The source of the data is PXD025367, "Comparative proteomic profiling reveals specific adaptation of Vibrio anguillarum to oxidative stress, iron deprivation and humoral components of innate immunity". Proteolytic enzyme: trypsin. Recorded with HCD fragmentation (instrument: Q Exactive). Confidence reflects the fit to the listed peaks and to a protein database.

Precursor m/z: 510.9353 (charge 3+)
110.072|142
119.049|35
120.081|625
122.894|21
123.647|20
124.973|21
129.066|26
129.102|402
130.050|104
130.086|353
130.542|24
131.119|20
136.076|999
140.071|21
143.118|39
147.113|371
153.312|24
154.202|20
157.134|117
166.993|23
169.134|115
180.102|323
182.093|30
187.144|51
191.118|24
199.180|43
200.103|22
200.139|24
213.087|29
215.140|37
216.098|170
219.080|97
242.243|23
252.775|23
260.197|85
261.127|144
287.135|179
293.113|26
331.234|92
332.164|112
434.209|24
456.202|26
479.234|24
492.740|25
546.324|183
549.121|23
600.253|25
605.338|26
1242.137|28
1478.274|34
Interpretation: LM[Oxidation]AFYETISQAIK
Confidence in the match: very high
Monoisotopic mass: 1529.7800 Da
Precursor mass error: +2.7 ppm
Explained intensity: 73%
Bond coverage: 7 of 12
Observed mass: 1529.784 Da
What each peak is: 136.076 is imm(Y) | 120.081 is imm(F) | 129.102 is y1-H2O | 147.113 is y1 | 130.086 is y1-NH3 | 546.324 is y5 | 287.135 is int(SQA) | 216.098 is int(SQ) | 261.127 is b2 | 332.164 is b3 | 219.080 is int(M[Oxidation]A) | 331.234 is y3 | 260.197 is y2 | 187.144 is int(TI-CO) | 215.140 is int(TI) | 293.113 is int(YE) | 479.234 is b4 | 200.103 is int(QA)